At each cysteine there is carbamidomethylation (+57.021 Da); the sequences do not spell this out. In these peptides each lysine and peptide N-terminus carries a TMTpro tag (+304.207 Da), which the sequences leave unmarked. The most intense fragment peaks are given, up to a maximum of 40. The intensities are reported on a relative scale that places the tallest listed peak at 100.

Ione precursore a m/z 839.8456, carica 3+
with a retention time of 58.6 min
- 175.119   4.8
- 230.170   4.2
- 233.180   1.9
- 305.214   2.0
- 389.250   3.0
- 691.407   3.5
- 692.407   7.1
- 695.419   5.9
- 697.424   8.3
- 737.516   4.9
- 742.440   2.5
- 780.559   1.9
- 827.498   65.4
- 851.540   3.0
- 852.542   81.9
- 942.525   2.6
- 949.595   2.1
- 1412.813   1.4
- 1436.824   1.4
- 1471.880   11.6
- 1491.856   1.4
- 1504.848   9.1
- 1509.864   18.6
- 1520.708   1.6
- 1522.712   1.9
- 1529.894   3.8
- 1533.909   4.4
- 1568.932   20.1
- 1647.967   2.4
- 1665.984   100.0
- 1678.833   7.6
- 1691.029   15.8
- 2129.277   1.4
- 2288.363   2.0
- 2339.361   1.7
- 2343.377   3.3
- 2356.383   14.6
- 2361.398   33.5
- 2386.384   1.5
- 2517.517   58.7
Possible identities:
* KDPPPKDPVIETIR (firm)
Explained intensity: 73%
Residues whose order the peaks leave open: P5-K6, P8-E11, T12-I13
Annotated peaks:
ion	m/z
y1	175.119
cleaved tag	305.214
y3	389.250
b1	737.516
int PPKD	742.440
y7	827.498
b2	852.542
y8	942.525
b3	949.595
y10	1471.880
y11	1568.932
y12-H2O	1647.967
y12	1665.984
b7	1691.029
b11	2129.277
precursor	2517.517

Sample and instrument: Source species: Rattus norvegicus. Experimental condition: material: hippocampus; time: young adult (8 weeks old at start); tmt mix: ethanol gavage and water gavage rats; fraction: 7. Protease: trypsin. MS/MS acquired on Q Exactive HF.